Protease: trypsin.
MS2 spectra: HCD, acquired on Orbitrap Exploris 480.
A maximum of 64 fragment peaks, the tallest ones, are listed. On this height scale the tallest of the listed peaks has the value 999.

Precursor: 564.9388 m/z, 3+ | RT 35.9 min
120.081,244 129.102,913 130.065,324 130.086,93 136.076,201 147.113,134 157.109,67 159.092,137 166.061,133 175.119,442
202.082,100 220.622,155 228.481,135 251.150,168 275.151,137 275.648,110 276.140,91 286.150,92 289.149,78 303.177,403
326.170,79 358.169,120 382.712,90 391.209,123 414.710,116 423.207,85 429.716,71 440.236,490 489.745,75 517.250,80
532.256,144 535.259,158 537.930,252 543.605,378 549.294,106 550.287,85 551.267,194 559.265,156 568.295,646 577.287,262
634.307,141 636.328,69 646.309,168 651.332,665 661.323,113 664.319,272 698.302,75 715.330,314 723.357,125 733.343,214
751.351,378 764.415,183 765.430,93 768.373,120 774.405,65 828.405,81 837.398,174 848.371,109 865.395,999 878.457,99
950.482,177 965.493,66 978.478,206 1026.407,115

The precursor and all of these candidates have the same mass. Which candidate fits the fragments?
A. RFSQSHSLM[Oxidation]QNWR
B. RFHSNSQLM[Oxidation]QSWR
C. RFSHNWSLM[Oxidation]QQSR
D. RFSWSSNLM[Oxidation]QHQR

It is D, RFSWSSNLM[Oxidation]QHQR. Matched b and y ions per candidate: 2 for A, 2 for B, 3 for C and 16 for D.

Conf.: 0.99
Ion assignments:
120.081	imm F
157.109	y1-H2O
159.092	imm W
175.119	y1
202.082	internal SN
220.622	y3++
276.140	y4-NH3++
286.150	y2-NH3
289.149	b4++
303.177	y2
326.170	y5-CH4SO++
358.169	y5++
382.712	y6-CH4SO++
391.209	b3
414.710	y6++
423.207	y3-NH3
440.236	y3
489.745	b8++
543.605	parent-CH4SO+++
549.294	a4
550.287	y4-H2O
551.267	y4-NH3
559.265	parent-NH3+++
568.295	y4
577.287	b4
636.328	a5
646.309	b5-H2O
651.332	y5-CH4SO
664.319	b5
698.302	y5-NH3
715.330	y5
723.357	a6
733.343	b6-H2O
751.351	b6
764.415	y6-CH4SO
837.398	a7
848.371	b7-NH3
865.395	b7
878.457	y7-CH4SO
950.482	a8
965.493	y8-CH4SO
978.478	b8